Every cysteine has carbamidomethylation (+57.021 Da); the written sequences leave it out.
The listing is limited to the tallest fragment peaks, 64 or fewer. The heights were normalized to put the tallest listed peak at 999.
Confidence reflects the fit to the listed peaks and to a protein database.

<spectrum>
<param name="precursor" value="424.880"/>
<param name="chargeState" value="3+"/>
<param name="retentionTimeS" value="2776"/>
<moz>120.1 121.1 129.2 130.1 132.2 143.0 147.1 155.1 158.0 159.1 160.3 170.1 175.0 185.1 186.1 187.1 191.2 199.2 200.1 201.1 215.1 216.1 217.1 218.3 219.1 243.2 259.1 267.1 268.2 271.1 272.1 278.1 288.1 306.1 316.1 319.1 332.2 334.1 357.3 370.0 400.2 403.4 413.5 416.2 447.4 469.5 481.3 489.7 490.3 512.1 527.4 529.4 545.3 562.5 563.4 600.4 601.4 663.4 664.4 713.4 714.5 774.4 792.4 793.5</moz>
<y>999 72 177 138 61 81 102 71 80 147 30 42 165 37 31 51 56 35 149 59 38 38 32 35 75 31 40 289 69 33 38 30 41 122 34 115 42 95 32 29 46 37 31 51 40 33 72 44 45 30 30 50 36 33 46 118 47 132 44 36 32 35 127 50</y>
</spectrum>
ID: FFWETDKATK (99%)
Mods: none | Formula: C61H85N13O17 | Matched intensity: 40% | Cleavages seen: 6 of 9 | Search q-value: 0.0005 | Protein's organism: Methylorubrum extorquens
Assignments: 120.1 (F immonium) | 129.2 (y1-18) | 147.1 (y1) | 159.1 (W immonium) | 319.1 (y3) | 332.2 (y6^2) | 447.4 (y4) | 563.4 (y9^2) | 663.4 (y6) | 664.4 (y6 13C) | 792.4 (y7) | 793.5 (y7 13C)

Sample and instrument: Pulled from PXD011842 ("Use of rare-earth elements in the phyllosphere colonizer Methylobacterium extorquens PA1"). Sample organism: Methylorubrum extorquens PA1. Experimental condition: strain: PA1; material: bacterial cells. Protease: trypsin. Fragmentation: HCD; instrument: Orbitrap Fusion. Low-resolution MS/MS; allow 0.5 m/z on fragment masses.